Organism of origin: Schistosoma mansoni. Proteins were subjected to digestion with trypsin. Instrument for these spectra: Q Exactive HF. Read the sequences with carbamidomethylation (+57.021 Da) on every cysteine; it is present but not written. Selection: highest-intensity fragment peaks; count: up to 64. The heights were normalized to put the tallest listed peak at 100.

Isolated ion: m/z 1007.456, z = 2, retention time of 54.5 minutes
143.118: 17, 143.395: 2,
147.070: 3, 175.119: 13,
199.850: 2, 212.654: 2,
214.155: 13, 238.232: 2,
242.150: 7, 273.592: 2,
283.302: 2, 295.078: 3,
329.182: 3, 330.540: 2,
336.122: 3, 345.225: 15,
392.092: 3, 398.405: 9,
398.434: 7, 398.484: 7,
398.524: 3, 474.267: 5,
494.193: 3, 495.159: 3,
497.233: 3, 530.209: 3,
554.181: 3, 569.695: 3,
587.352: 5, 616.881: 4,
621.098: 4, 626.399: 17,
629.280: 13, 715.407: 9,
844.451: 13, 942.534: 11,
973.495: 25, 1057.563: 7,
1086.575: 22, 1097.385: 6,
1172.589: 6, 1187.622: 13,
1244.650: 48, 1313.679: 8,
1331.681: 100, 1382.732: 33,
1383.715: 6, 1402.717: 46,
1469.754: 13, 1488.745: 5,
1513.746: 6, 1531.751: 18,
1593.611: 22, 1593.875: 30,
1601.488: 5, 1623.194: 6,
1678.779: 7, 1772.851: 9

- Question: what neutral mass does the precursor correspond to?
  2012.897 Da, i.e. (m/z − 1.00728) × 2.

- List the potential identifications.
  TSM[Oxidation]M[Oxidation]EASGTLEEQLEGIR (near certain, 99%)

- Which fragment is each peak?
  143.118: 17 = ?, 143.395: 2 = ?,
147.070: 3 = ?, 175.119: 13 = y1,
199.850: 2 = ?, 212.654: 2 = ?,
214.155: 13 = internal QL-CO, 238.232: 2 = ?,
242.150: 7 = internal QL, 273.592: 2 = ?,
283.302: 2 = ?, 295.078: 3 = internal M[Oxidation]M[Oxidation],
329.182: 3 = ?, 330.540: 2 = ?,
336.122: 3 = b3, 345.225: 15 = y3,
392.092: 3 = ?, 398.405: 9 = ?,
398.434: 7 = ?, 398.484: 7 = ?,
398.524: 3 = ?, 474.267: 5 = y4,
494.193: 3 = ?, 495.159: 3 = internal M[Oxidation]M[Oxidation]EA,
497.233: 3 = ?, 530.209: 3 = ?,
554.181: 3 = ?, 569.695: 3 = ?,
587.352: 5 = y5, 616.881: 4 = ?,
621.098: 4 = ?, 626.399: 17 = ?,
629.280: 13 = ?, 715.407: 9 = y6,
844.451: 13 = y7, 942.534: 11 = ?,
973.495: 25 = y8, 1057.563: 7 = ?,
1086.575: 22 = y9, 1097.385: 6 = ?,
1172.589: 6 = ?, 1187.622: 13 = y10,
1244.650: 48 = y11, 1313.679: 8 = y12-H2O,
1331.681: 100 = y12, 1382.732: 33 = ?,
1383.715: 6 = ?, 1402.717: 46 = y13,
1469.754: 13 = ?, 1488.745: 5 = ?,
1513.746: 6 = y14-H2O, 1531.751: 18 = y14,
1593.611: 22 = ?, 1593.875: 30 = ?,
1601.488: 5 = ?, 1623.194: 6 = ?,
1678.779: 7 = y15, 1772.851: 9 = ?